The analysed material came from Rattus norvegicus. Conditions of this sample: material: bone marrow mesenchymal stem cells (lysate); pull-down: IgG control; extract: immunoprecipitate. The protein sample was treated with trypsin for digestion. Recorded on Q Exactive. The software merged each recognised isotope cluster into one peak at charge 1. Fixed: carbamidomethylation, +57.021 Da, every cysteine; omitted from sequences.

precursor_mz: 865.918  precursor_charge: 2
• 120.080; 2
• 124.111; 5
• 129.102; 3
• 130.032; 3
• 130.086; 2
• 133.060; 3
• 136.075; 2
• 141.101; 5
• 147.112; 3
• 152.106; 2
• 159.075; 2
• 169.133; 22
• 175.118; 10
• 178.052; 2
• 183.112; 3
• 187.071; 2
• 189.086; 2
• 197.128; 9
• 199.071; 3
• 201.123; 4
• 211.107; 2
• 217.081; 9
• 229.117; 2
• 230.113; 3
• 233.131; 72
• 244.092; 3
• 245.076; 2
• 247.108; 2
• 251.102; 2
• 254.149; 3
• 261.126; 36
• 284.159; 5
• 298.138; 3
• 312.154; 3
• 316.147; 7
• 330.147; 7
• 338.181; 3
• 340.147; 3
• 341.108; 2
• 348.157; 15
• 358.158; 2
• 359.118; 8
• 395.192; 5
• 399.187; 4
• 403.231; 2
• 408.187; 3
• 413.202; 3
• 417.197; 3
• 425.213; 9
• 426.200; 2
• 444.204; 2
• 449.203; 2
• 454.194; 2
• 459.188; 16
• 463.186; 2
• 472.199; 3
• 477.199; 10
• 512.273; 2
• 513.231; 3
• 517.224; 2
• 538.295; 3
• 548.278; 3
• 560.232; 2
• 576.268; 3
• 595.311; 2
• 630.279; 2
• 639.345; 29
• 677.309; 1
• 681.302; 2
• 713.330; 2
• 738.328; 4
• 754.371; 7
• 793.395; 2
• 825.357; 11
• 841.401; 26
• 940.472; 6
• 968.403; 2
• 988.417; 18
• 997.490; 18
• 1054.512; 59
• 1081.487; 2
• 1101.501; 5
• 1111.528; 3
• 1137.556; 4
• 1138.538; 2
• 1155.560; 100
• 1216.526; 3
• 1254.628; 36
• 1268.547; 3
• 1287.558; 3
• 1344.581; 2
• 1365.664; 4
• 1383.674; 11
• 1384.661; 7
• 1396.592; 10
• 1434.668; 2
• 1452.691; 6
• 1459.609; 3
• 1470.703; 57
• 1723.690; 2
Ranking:
- M(+15.99)ISEVTGGVSDTISYR | 99%
Theoretical neutral mass: 1729.8193 Da | Backbone bonds with an ion: 14 of 15 | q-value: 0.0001 | Protein match: Allograft inflammatory factor 1-like (Aif1l, A0ABK0LGL3) | Taxon: Rattus norvegicus | Order not shown by the fragments: M1-I2
Peak annotations: 175.12 is y1 | 338.18 is y2 | 425.21 is y3 | 538.30 is y4 | 639.35 is y5 | 754.37 is y6 | 841.40 is y7 | 940.47 is y8 | 997.49 is y9 | 1054.51 is y10 | 1155.56 is y11 | 1254.63 is y12 | 1383.67 is y13 | 1470.70 is y14 | 261.13 is b2 | 348.16 is b3 | 477.20 is b4 | 576.27 is b5 | 677.31 is b6 | 408.19 is y3-NH3 | 1137.56 is y11-H2O | 1138.54 is y11-NH3 | 1365.66 is y13-H2O | 1452.69 is y14-H2O | 197.13 is b2-CH4SO | 284.16 is b3-CH4SO | 330.15 is b3-H2O | 413.20 is b4-CH4SO | 459.19 is b4-H2O | 512.27 is b5-CH4SO | 233.13 is a2 | 449.20 is a4 | 159.08 is int TG | 183.11 is int IS-H2O | 189.09 is int SE-CO | 199.07 is int SE-H2O | 201.12 is int IS | 211.11 is int EV-H2O | 217.08 is int SE | 229.12 is int EV | 251.10 is int SY | 298.14 is int SEV-H2O | 316.15 is int SEV | 417.20 is int SEVT | 136.08 is imm. Y